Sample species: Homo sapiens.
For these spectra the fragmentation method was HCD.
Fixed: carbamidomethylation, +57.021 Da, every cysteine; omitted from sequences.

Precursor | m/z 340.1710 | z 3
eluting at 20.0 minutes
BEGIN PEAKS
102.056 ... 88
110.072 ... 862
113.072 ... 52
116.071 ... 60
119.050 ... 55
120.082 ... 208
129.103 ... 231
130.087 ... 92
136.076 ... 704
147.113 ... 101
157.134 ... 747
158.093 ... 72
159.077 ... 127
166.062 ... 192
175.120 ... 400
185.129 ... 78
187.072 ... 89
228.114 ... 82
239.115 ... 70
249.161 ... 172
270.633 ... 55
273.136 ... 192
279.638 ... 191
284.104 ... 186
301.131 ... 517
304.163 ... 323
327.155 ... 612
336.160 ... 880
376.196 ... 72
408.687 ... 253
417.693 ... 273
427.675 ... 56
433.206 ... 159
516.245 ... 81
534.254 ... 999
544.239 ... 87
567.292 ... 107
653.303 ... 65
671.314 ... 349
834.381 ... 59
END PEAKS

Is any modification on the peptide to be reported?
No, there is none to report.

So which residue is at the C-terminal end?
Arginine, written R.

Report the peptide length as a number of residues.
8 residues long.

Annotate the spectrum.
102.06,imm. E
110.07,imm. H
136.08,imm. Y
157.13,a2
158.09,y1-NH3
175.12,y1
185.13,b2
239.12,internal-HT
273.14,internal-YH-CO
301.13,internal-YH
304.16,y2
327.16,y5-H2O++
336.16,y5++
408.69,y6-H2O++
417.69,y6++
433.21,y3
516.25,y4-H2O
534.25,y4
653.30,y5-H2O
671.31,y5
834.38,y6

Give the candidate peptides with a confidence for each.
ALYHTEER
Estimated probability: 0.99